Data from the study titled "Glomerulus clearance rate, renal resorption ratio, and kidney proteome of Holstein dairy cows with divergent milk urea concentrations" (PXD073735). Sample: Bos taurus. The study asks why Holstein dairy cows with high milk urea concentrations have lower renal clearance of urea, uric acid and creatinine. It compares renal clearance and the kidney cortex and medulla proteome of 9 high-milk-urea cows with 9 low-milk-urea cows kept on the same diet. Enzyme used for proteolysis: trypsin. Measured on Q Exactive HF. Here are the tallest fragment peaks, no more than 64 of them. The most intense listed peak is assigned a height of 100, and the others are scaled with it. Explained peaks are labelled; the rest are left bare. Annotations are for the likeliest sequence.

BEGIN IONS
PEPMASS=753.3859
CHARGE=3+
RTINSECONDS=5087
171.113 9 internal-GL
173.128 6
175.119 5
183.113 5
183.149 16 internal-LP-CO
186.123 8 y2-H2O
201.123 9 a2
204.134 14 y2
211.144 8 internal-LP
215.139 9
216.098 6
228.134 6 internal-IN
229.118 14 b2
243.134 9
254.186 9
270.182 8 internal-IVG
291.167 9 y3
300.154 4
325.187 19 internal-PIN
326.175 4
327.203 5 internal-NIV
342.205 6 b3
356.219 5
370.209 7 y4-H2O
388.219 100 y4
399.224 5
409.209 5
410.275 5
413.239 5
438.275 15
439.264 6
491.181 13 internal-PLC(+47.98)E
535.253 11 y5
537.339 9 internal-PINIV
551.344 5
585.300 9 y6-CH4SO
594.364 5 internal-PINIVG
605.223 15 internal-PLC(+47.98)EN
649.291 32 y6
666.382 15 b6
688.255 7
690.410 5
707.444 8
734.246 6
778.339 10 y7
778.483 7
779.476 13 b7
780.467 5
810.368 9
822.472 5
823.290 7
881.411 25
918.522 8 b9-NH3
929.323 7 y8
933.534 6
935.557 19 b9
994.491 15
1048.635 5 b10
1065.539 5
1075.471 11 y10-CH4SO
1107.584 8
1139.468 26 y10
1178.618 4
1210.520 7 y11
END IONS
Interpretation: LDLPINIVGLAPLC(+47.98)ENM(+15.99)PSGK
ID confidence: 90%
PTMs: trioxidation on C14 and oxidation on M17
Calculated monoisotopic mass: 2257.1334 Da